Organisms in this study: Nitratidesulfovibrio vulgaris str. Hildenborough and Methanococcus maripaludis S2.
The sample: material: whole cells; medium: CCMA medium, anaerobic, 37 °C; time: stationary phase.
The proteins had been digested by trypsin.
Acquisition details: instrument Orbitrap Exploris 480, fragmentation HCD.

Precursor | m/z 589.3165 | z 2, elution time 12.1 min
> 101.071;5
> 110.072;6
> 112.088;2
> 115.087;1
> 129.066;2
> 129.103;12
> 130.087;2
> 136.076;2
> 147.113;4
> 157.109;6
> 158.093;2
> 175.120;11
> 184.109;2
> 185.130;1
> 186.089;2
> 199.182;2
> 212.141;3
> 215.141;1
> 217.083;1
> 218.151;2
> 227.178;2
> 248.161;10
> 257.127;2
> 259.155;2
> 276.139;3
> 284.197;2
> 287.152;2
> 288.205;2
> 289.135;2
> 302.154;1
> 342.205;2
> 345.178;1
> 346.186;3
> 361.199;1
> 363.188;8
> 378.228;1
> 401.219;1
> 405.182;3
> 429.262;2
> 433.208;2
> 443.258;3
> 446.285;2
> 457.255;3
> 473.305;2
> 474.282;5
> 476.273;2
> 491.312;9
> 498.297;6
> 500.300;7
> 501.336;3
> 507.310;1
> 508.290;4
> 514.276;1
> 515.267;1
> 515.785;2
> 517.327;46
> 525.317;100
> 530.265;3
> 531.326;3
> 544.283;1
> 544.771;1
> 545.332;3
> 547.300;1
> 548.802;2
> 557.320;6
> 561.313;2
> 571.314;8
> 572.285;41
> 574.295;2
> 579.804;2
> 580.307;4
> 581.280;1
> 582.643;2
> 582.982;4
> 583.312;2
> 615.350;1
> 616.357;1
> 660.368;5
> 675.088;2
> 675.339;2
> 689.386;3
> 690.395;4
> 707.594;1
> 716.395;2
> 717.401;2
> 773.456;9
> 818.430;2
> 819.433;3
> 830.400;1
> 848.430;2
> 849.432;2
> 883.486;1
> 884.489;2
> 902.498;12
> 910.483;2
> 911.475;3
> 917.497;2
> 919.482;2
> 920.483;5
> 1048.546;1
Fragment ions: 175.120 y1, 531.326 y5, 660.368 y6, 773.456 y7, 902.498 y8, 276.139 b2, 405.182 b3, 157.109 y1-H2O, 158.093 y1-NH3, 378.228 y7-H2O 2+, 884.489 y8-H2O, 212.141 b2-CH4SO, 583.312 b5-CH4SO, 557.320 precursor-CH4SO 2+, 580.307 precursor-H2O 2+, 112.088 R-NH3 immonium
Call: M[+15.9949]KELETAIAR - probable, 90%
Mods: oxidation on M1 | Formula: C49H88N14O17S | Theoretical neutral mass: 1176.6173 Da | Explained intensity: 16% | Bond coverage: 5 of 9 | Organism: Methanococcus maripaludis | Neutral mass: 1176.618 Da | Residues the ladder does not order: M1-K2, T6-A9
Further peaks fit a co-eluting peptide: AGQTEGSVDLAK, charge 2, m/z 588.30; its peaks: 129.066 b2, 147.113 y1, 218.151 y2, 257.127 b3, 545.332 y5, 689.386 y7, 818.430 y8, 919.482 y9